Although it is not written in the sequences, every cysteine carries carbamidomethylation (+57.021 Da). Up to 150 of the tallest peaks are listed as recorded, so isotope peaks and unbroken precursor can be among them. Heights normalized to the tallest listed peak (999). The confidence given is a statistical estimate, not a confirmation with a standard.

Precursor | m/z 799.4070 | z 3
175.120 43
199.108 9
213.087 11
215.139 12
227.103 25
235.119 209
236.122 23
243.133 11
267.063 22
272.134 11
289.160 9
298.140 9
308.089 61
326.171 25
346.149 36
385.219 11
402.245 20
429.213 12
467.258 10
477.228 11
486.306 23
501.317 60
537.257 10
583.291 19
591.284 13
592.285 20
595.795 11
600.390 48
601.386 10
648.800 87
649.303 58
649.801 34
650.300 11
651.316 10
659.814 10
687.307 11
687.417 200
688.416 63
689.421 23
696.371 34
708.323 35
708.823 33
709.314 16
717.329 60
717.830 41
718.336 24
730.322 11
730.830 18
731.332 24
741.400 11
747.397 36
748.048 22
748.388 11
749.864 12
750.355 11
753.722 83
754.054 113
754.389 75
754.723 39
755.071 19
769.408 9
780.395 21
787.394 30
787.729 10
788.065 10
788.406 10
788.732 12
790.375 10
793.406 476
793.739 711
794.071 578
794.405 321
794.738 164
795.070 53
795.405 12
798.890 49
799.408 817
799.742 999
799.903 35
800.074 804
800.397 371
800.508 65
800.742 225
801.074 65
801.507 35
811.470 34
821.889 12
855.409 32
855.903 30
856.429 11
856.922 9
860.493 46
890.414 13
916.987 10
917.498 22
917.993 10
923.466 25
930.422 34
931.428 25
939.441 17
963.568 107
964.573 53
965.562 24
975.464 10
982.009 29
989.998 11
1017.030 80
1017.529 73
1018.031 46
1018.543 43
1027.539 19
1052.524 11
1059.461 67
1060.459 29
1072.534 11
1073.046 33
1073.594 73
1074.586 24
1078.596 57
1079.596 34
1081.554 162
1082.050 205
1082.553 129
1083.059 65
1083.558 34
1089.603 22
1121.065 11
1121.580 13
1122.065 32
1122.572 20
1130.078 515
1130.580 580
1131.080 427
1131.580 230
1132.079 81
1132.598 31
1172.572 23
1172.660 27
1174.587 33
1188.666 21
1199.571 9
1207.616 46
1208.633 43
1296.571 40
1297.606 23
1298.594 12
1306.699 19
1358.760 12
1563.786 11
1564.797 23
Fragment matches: 175.120 y1; 289.160 y2; 402.245 y3; 501.317 y4; 600.390 y5; 687.417 y6; 963.568 y8; 1078.596 y9; 1207.616 y10; 1306.699 y11; 1563.786 y13; 916.987 y15++; 1017.030 y17++; 1081.554 y18++; 1130.078 y19++; 753.722 y19+++; 235.119 b2; 659.814 b11++; 717.329 b12++; 855.409 b14++; 272.134 y2-NH3; 385.219 y3-NH3; 1072.534 y18-H2O++; 1073.046 y18-NH3++; 1121.065 y19-H2O++; 1121.580 y19-NH3++; 346.149 b3-H2O; 537.257 b9-NH3++; 1172.572 b10-NH3; 708.323 b12-H2O++; 890.414 b15-NH3++; 939.441 b16-H2O++; 793.406 p-H2O+++; 799.408 p+++; 199.108 internal PE-CO; 227.103 internal PE; 298.140 internal PEA; 696.371 internal PEAERL; 236.122 b2 iso1; 688.416 y6 iso1; 689.421 y6 iso2; 708.823 b12-H2O++ iso1; 717.830 b12++ iso1; 718.336 b12++ iso2; 754.054 y19+++ iso1; 754.389 y19+++ iso2; 754.723 y19+++ iso3; 793.739 p-H2O+++ iso1; 794.071 p-H2O+++ iso2; 794.405 p-H2O+++ iso3; 799.742 p+++ iso1; 800.074 p+++ iso2; 855.903 b14++ iso1; 964.573 y8 iso1; 1017.529 y17++ iso1; 1018.031 y17++ iso2; 1079.596 y9 iso1; 1082.050 y18++ iso1; 1082.553 y18++ iso2; 1083.059 y18++ iso3; 1130.580 y19++ iso1; 1131.080 y19++ iso2; 1131.580 y19++ iso3
Proposed peptides:
1) HPEAERLPCVEDYLSVVLNR (prob. 0.99)
Molecular formula: C104H166N30O33S; Theoretical neutral mass: 2395.1954 Da; Share of listed intensity explained: 76%; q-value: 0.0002; Protein: Albumin (ALB, P49065); Protein's organism: Oryctolagus cuniculus; Measured neutral mass: 2395.199 Da; Order not fixed by the main ion series: A4-E5, R6-L7, P8-C9, Y13-L14

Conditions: Recorded for this sample: organism: Ixodes scapularis; material: saliva. Digestion of the proteins employed trypsin. Acquisition was done on Q Exactive.